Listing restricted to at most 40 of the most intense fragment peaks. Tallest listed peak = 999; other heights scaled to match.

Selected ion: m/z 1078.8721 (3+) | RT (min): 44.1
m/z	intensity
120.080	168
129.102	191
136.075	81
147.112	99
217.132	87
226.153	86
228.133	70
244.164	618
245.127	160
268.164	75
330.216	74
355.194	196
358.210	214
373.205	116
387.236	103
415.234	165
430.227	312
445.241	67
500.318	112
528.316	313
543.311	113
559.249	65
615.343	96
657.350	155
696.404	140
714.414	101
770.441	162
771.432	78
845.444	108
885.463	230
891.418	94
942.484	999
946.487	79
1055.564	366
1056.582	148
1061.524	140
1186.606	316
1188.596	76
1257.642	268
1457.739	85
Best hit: GLPFISVMTDPTM[Oxidation]GGVSASLAMLGDINIGEPK (almost certain)
Precursor error: -2.4 ppm
Explained intensity: 90%
Bond coverage: 19 of 31
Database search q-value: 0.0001
Source protein: Acetyl-coenzyme A carboxylase carboxyl transferase subunit beta (accD, Q9KTA3)
Species: Vibrio cholerae
Observed mass: 3233.594 Da
Residues whose order the peaks leave open: G1-P3, T9-D10, P11-L20
What each peak is: 120.080 -> immonium F; 129.102 -> y1-H2O; 147.112 -> y1; 217.132 -> PF-CO internal; 226.153 -> y2-H2O; 228.133 -> IN internal; 244.164 -> y2; 245.127 -> PF internal; 268.164 -> b3; 355.194 -> y3-H2O; 358.210 -> LPF internal; 373.205 -> y3; 387.236 -> a4; 415.234 -> b4; 430.227 -> y4; 445.241 -> PFIS internal; 500.318 -> a5; 528.316 -> b5; 543.311 -> y5; 559.249 -> PTM[Oxidation]GGV internal; 615.343 -> b6; 657.350 -> y6; 696.404 -> b7-H2O; 714.414 -> b7; 770.441 -> y7; 845.444 -> b8; 885.463 -> y8; 942.484 -> y9; 1055.564 -> y10; 1061.524 -> b10; 1186.606 -> y11; 1257.642 -> y12

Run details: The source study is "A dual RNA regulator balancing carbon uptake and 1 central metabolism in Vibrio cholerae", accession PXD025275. Source organism: Vibrio cholerae O1 biovar El Tor str. N16961. Conditions of this sample: material: cell lysate immunoprecipitate; genotype: wild type with SPA-tagged vcdP over-expression plasmid; treatment: anti-FLAG pull-down; medium: LB; time: mid-log phase. Protease: trypsin. The fragmentation method was HCD, and the measurements were made on Q Exactive Plus.